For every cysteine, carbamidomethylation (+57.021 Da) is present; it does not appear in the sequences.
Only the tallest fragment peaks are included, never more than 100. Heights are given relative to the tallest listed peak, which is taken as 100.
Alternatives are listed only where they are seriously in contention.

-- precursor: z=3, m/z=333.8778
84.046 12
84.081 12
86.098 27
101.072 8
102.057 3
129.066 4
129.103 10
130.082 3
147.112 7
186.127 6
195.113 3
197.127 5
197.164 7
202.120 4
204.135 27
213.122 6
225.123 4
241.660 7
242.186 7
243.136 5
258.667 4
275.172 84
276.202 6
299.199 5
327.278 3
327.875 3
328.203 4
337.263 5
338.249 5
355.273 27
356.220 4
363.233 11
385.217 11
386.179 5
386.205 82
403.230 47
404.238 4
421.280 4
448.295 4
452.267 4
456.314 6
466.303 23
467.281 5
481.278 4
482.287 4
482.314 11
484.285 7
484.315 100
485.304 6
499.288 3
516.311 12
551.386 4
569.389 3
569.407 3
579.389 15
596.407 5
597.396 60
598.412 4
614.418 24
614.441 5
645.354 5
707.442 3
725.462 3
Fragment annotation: 147.112 y1 +K, 204.135 y2 +G, 275.172 y3 +A, 403.230 y4 +Q, 202.120 y4^2, 516.311 y5 +L, 645.354 y6 +E, 242.186 b2 +KL, 355.273 b3 +I, 484.315 b4 +E, 597.396 b5 +L, 299.199 b5^2, 725.462 b6 +Q, 363.233 b6^2, 129.103 y1-18, 385.217 y4-18, 386.205 y4-17, 499.288 y5-17, 337.263 b3-18, 338.249 b3-17, 466.303 b4-18, 467.281 b4-17, 579.389 b5-18, 707.442 b6-18, 327.278 a3, 569.407 a5, 327.875 prec-18^3, 328.203 prec-17^3, 129.066 AG internal, 225.123 IE-18 internal, 243.136 IE internal, 356.220 LIE internal, 84.046 immonium E-18, 84.081 immonium K-17, 86.098 immonium L/I, 101.072 immonium Q
Putative peptide: KLIELQAGK (99%)
Modifications: none
Chemical formula: C45H82N12O13
Calculated monoisotopic mass: 998.6124 Da
Precursor mass error: -0.9 ppm
Share of listed intensity explained: 81%
From protein: Glucosidase 2 subunit beta (PRKCSH, P14314)
Measured neutral mass: 998.612 Da

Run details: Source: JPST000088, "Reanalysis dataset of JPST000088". Sample origin: Homo sapiens. Raw data were re-searched with three search engines and a combined score under target-decoy FDR control. Runs are repeated analyses of the same fibroblast line, with no experimental groups. Protease for the digest: trypsin. MS used: TripleTOF 5600.